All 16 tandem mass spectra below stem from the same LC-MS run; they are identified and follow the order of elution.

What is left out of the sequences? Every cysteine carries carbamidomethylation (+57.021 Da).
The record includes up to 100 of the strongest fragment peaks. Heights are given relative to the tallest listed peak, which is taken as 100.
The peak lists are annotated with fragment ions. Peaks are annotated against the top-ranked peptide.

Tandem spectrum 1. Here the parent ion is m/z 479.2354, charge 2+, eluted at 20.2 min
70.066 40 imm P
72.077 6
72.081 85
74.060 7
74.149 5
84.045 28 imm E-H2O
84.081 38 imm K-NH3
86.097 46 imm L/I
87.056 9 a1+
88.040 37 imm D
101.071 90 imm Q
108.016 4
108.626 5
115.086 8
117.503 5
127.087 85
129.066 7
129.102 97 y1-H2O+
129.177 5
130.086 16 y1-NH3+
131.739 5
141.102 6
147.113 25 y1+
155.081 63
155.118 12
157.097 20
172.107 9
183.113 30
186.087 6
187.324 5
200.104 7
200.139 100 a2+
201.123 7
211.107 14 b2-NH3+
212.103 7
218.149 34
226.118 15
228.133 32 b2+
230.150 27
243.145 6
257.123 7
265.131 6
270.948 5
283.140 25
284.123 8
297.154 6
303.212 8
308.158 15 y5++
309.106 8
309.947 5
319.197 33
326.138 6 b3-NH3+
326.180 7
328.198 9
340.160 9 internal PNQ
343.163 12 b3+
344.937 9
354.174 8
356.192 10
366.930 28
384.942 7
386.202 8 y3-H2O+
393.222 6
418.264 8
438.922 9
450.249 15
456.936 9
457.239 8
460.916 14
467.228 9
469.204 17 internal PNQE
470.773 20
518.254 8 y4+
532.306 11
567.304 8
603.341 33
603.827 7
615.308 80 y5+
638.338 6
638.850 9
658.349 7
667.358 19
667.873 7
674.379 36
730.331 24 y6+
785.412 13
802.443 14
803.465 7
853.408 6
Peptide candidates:
1. NLDPNQEK 99%
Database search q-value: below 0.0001; Species: Bacillus atrophaeus; Order taken from the database: N1-L2, N5-E7
Another precursor seems to contribute: GPQAANVTKA [z=2] - 155.081 b2+ | 218.149 y2+ | 283.140 b3+ | 319.197 y3+ | 354.174 b4+ | 418.264 y4+ | 532.306 y5+ | 603.341 y6+ | 674.379 y7+ | 802.443 y8+

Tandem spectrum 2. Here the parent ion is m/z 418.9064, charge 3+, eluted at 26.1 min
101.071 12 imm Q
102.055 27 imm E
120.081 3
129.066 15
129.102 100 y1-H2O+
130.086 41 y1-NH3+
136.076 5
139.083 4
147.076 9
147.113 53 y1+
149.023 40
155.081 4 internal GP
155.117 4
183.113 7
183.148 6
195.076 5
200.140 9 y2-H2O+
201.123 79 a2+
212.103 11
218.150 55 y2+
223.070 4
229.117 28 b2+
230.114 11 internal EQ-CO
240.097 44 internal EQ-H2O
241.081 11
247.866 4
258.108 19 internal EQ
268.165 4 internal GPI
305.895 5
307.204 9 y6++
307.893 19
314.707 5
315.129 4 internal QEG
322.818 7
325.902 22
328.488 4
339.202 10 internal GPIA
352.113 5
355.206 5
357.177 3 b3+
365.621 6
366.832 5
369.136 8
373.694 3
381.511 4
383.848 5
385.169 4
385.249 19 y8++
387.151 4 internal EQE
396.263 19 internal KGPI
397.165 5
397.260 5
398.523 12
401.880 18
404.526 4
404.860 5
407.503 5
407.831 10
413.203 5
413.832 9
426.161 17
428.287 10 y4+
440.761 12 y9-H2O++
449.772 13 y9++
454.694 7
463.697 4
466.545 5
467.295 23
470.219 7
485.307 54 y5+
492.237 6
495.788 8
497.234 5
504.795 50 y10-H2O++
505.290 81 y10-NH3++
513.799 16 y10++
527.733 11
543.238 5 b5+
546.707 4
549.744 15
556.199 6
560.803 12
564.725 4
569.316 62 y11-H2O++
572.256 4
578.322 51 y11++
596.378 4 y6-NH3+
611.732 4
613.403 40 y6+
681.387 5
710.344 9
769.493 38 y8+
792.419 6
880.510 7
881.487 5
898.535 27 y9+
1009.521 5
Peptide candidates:
1. VEQEGVKGPIAK 99%
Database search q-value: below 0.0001; Species: Bacillus atrophaeus; Order taken from the database: P9-I10

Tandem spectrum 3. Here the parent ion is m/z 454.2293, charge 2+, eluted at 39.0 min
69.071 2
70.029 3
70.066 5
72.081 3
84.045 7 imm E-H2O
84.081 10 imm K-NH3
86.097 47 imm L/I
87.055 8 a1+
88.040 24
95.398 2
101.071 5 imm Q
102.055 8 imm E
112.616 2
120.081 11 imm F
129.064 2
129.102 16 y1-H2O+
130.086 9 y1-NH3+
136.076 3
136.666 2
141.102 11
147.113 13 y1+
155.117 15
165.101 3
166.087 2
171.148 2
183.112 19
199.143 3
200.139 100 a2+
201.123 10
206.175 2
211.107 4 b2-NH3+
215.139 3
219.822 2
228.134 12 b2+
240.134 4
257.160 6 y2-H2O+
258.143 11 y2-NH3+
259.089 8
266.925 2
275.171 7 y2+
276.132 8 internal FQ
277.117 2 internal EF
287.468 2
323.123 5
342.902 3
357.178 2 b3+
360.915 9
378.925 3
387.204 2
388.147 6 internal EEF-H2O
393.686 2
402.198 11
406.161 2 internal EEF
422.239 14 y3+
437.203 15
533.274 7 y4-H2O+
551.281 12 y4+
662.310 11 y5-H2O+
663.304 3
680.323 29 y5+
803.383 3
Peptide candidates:
1. NIEEFQK 99%
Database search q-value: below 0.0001; Species: Bacillus atrophaeus; Order taken from the database: N1-I2

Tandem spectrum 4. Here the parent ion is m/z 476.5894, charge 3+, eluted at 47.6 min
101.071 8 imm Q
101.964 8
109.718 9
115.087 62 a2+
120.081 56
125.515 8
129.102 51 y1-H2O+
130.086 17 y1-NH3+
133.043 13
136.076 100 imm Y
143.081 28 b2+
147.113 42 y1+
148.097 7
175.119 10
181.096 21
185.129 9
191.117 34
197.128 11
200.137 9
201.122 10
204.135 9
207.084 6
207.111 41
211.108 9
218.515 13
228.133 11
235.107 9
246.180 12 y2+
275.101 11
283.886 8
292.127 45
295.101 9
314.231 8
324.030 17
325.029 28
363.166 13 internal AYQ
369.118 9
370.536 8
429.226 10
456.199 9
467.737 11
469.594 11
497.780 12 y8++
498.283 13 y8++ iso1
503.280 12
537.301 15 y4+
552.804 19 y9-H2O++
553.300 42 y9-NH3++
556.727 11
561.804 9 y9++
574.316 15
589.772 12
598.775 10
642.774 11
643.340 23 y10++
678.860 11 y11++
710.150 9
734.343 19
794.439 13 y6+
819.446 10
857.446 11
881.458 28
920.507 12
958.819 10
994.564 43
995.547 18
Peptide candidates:
1. AAYQLSEKYQVK 99%
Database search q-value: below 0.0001; Species: Bacillus atrophaeus; Order taken from the database: L5-S6, E7-K8, Y9-Q10

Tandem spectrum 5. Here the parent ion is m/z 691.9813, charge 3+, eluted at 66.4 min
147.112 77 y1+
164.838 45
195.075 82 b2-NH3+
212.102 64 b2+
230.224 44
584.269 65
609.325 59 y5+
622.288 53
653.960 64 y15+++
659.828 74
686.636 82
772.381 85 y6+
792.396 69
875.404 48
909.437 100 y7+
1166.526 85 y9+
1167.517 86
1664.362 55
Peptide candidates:
1. NPNKFFCPCHYGLYEK 90%
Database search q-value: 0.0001; Species: Bacillus atrophaeus; Order taken from the database: N3-C7, P8-C9, G12-E15

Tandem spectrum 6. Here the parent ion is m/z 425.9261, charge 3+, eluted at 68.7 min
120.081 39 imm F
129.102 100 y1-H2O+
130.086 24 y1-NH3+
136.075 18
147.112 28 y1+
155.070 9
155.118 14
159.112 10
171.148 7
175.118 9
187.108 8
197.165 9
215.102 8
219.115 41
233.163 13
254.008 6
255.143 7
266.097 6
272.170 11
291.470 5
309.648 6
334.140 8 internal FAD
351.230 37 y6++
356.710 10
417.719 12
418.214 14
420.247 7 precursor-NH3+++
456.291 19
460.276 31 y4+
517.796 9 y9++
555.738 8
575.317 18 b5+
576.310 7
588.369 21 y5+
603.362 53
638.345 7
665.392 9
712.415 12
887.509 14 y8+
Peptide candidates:
1. KLFADLKDVVK 99%
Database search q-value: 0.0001; Species: Bacillus atrophaeus; Order taken from the database: K1-L2, A4-D5, D8-V10

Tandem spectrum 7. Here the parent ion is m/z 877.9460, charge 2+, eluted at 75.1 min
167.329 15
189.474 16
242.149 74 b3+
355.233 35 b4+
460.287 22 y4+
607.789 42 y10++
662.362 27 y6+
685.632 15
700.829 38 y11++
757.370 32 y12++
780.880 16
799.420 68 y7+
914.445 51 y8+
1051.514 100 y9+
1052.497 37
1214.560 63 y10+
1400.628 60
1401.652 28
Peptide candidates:
1. GAILWYHDHAMALTR 99%
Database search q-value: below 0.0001; Species: Bacillus atrophaeus; Order taken from the database: G1-I3, A10-M11, A12-R15

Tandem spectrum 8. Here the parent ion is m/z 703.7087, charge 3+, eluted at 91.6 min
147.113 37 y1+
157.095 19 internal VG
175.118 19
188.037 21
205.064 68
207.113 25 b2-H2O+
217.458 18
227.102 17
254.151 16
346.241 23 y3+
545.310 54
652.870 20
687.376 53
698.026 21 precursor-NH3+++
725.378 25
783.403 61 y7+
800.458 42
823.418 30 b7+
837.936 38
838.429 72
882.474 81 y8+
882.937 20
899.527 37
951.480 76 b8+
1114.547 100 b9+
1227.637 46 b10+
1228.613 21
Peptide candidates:
1. (-17.03)-QIVDRLDQYIVGQHDAKK 90%
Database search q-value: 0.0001; Species: Bacillus atrophaeus; Order taken from the database: Q1-D7, G12-D15, A16-K17

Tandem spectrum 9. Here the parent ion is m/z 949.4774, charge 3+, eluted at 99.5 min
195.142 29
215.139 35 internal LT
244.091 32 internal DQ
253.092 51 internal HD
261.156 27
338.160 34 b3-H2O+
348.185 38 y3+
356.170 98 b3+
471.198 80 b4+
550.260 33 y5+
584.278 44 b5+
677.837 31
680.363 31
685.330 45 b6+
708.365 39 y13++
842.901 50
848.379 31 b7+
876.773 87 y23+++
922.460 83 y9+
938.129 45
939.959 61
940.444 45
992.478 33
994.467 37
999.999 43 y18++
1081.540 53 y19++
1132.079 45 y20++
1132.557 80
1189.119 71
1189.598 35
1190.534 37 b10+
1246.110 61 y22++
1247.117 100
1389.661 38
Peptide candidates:
1. AFHDLTYQVDQLHDKIGTTLAMNSK 90%
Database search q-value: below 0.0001; Species: Bacillus atrophaeus; Order taken from the database: A1-F2, Q8-D10, Q11-L12, H13-I16, G17-L20, A21-M22, N23-K25

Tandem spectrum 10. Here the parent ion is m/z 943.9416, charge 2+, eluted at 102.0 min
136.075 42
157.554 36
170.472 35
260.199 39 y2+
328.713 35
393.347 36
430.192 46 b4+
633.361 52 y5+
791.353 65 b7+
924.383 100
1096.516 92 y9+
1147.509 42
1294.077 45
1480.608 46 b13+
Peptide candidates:
1. KEGDDFVFDNSPEFLK 90%
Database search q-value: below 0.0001; Species: Bacillus atrophaeus; Order taken from the database: K1-D4, D5-V7, F8-S11, P12-E13, L15-K16

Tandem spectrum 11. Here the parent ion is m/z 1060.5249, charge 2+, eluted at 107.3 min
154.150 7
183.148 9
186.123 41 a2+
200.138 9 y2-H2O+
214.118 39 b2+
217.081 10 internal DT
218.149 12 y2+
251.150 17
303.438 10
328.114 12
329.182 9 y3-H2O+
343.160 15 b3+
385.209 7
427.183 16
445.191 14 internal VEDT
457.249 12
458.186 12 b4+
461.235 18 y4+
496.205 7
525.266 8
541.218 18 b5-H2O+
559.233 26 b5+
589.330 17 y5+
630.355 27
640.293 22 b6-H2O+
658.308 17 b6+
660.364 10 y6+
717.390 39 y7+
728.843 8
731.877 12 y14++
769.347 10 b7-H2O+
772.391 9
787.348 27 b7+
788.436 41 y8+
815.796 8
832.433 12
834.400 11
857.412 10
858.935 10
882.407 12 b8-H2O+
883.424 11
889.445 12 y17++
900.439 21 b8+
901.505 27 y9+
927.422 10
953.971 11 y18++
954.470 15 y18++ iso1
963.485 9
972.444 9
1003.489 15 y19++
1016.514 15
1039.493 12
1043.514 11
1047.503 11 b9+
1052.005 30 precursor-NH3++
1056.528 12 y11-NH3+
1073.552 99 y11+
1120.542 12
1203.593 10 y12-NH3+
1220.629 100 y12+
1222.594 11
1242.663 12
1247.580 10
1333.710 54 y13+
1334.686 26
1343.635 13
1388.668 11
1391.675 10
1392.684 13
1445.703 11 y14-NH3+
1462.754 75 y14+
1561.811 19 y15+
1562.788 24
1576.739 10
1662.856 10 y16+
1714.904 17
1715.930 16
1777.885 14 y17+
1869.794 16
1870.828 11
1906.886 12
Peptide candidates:
1. NVEDTVELFGDIAGAKNEAK 99%
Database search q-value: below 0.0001; Species: Bacillus atrophaeus; Order taken from the database: G10-D11, N17-E18, A19-K20

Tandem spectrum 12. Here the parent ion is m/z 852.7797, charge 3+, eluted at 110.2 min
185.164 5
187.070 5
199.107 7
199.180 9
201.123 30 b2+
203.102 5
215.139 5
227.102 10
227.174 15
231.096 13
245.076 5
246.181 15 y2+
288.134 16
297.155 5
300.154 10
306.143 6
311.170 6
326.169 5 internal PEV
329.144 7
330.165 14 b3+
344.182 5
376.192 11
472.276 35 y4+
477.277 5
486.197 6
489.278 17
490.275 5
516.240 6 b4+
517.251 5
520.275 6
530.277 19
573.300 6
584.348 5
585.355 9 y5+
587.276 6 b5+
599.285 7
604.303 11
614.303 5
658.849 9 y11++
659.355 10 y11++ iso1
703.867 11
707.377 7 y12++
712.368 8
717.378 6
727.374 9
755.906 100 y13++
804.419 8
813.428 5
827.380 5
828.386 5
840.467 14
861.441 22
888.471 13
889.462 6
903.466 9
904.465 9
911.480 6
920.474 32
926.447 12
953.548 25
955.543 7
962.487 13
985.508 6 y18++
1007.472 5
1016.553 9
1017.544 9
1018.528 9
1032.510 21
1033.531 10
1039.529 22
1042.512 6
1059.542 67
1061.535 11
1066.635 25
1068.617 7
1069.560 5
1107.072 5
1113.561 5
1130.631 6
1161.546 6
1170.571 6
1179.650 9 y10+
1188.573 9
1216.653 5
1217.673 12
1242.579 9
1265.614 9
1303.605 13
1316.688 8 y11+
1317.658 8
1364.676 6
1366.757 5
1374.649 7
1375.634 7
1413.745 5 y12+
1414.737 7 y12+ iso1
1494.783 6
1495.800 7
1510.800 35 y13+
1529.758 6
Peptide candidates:
1. SLEWATSSAIPPHYNFAVLPEVK 99%
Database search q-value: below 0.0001; Species: Bacillus atrophaeus; Order taken from the database: S1-L2, T6-I10, Y14-V18, P20-E21, V22-K23

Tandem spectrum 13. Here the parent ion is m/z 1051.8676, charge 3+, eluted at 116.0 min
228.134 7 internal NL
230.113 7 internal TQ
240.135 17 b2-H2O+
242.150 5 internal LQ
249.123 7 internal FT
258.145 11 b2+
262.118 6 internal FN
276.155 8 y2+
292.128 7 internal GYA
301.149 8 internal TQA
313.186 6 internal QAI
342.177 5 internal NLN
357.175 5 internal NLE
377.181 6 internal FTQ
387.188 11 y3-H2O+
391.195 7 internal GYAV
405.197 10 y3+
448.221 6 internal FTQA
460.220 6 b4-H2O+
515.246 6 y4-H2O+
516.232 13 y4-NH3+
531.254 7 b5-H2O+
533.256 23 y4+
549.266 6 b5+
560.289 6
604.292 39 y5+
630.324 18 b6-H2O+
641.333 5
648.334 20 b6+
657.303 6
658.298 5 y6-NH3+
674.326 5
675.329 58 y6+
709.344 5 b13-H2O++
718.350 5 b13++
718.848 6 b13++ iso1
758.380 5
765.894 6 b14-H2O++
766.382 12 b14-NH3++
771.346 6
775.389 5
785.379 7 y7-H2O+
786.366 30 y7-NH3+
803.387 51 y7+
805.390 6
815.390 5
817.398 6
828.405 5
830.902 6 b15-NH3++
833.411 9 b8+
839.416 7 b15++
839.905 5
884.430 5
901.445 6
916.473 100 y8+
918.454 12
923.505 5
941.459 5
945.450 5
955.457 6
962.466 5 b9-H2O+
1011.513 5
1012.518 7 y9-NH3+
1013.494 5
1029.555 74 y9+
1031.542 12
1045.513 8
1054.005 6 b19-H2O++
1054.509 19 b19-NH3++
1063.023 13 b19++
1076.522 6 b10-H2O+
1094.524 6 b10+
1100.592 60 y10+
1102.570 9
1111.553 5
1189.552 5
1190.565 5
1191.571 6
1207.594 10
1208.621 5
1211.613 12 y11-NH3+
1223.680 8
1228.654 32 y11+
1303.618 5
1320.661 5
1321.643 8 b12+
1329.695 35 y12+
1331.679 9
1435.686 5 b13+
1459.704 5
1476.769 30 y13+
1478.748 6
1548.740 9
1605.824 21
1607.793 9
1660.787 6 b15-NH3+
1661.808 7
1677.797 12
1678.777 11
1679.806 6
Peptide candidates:
1. EKGYAVGQFNLNNLEFTQAILQAAQEEK 99%
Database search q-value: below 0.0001; Species: Bacillus atrophaeus; Order taken from the database: E1-K2, G3-A5, G7-Q8, F9-N10, L11-N12, L14-E15, E27-K28

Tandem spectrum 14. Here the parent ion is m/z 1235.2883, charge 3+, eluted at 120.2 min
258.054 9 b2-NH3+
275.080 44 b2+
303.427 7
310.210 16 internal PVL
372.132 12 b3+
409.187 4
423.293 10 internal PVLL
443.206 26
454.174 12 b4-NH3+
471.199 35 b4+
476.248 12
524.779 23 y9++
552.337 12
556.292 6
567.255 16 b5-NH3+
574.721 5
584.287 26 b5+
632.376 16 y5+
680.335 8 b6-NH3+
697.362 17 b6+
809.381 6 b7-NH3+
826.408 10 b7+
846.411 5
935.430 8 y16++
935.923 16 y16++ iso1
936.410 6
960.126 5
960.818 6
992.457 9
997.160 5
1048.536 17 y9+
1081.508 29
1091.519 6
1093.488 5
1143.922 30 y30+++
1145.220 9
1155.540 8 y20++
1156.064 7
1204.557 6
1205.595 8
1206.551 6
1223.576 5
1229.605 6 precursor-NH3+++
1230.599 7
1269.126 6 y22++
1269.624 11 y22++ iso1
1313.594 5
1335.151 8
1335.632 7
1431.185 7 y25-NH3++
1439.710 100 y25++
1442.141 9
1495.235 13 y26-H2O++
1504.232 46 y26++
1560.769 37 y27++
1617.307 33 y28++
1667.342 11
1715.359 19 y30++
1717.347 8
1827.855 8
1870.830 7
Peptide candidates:
1. CNPVLLEPIMKVEVVIPEEYMGDIMGDITSRR 90%
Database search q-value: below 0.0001; Species: Bacillus atrophaeus; Order taken from the database: C1-N2, P8-M10, K11-V12, E13-I16, P17-D23, I24-D27, I28-R32

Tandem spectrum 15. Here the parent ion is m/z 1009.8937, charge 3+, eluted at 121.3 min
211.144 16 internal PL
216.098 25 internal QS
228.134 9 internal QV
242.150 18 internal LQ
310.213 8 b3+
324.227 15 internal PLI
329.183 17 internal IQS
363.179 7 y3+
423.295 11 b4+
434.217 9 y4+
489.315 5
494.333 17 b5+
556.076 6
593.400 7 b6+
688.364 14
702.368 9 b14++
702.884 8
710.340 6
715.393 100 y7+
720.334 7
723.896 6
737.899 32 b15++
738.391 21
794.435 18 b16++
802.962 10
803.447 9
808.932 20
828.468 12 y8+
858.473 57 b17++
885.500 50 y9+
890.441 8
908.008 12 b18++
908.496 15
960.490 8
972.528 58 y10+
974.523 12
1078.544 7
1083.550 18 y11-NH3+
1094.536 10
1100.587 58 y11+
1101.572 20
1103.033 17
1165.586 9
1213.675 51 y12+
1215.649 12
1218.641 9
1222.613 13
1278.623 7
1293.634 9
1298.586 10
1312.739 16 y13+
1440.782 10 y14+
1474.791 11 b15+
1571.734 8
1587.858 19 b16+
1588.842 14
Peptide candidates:
1. VPLIAVGSIHTADEALQVIQSGIPLAAMGR 99%
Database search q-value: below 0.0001; Species: Bacillus atrophaeus; Order taken from the database: V1-L3, G7-E14, P24-A26, M28-R30

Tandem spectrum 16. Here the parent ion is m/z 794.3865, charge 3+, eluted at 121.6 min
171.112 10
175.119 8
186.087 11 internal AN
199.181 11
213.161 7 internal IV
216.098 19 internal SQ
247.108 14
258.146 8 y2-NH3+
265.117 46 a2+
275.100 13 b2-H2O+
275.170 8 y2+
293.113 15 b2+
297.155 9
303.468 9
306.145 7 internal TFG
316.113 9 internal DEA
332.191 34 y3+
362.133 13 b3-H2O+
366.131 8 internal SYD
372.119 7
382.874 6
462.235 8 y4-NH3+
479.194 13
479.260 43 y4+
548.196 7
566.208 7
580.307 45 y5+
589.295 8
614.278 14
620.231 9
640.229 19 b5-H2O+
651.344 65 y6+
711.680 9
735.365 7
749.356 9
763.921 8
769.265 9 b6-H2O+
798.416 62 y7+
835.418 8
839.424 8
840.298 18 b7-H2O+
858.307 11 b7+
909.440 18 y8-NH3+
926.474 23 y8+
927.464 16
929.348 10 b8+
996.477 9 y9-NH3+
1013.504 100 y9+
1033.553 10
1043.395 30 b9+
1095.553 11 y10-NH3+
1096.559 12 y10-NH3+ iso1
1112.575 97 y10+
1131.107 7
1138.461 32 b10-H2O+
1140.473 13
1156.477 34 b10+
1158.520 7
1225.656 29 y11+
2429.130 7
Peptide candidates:
1. EYSYDEAANLIVSQFATFGQK 90%
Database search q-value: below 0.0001; Species: Bacillus atrophaeus; Order taken from the database: E1-Y2, S3-A7, Q20-K21

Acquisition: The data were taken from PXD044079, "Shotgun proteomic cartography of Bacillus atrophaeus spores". Sampled organism(s): Bacillus atrophaeus ATCC 9372. Conditions of this sample: strain: ATCC 9372; material: spores; extract: SDS-PAGE single band, trypsin digest. Proteolysis: trypsin. Acquisition was done on Q Exactive HF.